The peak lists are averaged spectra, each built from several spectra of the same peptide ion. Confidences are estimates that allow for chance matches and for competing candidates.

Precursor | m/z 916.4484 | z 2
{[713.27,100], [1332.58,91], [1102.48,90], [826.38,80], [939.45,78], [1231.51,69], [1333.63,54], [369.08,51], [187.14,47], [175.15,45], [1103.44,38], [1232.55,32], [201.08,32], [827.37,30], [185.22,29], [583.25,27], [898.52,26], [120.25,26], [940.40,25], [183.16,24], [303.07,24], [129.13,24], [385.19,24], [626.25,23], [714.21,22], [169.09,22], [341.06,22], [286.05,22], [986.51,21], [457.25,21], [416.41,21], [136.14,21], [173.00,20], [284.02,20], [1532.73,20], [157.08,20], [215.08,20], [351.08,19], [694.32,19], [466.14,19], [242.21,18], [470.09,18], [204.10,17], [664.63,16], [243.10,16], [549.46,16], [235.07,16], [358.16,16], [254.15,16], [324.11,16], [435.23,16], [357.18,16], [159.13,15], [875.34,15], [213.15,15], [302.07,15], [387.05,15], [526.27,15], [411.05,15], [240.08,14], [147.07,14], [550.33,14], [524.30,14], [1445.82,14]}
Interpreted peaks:
mz,ion
175.15,y1 +R
303.07,y3 +GA
466.14,y4 +Y
626.25,y5 +C[+57.0215]
713.27,y6 +S
826.38,y7 +I
939.45,y8 +I
1102.48,y9 +Y
1231.51,y10 +E
1332.58,y11 +T
1445.82,y12 +L
1532.73,y13 +S
187.14,b2 +EG
387.05,b4 +LS
157.08,y1-H2O
286.05,y3-NH3
169.09,b2-H2O
369.08,b4-H2O
583.25,b6-H2O
875.34,b8-H2O
159.13,a2
136.14,imm(Y)
714.21,y6 M+1
827.37,y7 M+1
940.40,y8 M+1
1103.44,y9 M+1
1232.55,y10 M+1
1333.63,y11 M+1
Sequence: EGLSLTEYIISC[+57.0215]YGAR
Certainty: 99%
Share of listed intensity explained: 62%
Bonds covered: 13 of 15
Protein match: DNA-directed RNA polymerase subunit beta'' (rpoC2, P16025)

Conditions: The sample material stems from Zea mays. The peptide ions were fragmented by HCD. MS2 resolution: low (0.5 m/z tolerance).